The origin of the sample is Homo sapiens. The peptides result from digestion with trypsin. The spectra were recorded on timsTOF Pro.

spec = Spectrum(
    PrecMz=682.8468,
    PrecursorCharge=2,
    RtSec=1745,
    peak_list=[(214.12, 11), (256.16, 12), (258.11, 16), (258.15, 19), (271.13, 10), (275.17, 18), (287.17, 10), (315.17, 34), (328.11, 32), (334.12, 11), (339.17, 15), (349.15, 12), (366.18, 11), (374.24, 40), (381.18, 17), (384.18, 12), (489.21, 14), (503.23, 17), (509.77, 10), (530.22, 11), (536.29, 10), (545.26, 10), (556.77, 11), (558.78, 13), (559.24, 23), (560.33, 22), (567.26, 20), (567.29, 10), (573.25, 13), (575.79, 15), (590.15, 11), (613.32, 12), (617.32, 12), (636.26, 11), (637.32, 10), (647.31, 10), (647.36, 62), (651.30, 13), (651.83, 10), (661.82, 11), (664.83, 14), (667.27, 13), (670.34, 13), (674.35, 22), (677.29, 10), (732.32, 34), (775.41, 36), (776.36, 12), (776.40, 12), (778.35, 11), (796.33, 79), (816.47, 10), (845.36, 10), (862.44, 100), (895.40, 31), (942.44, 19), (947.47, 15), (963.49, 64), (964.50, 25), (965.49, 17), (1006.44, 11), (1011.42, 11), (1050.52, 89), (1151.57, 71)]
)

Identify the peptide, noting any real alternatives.
1. GGVTSTSQSWVQK	99%

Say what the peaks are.
275.17: y2
374.24: y3
560.33: y4
647.36: y5
775.41: y6
862.44: y7
963.49: y8
1050.52: y9
1151.57: y10
214.12: b3
315.17: b4
258.15: y2-NH3
567.29: y10-H2O++
384.18: b5-H2O
489.21: int SQSW

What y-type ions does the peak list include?
y2, y3, y4, y5, y6, y7, y8, y9 and y10.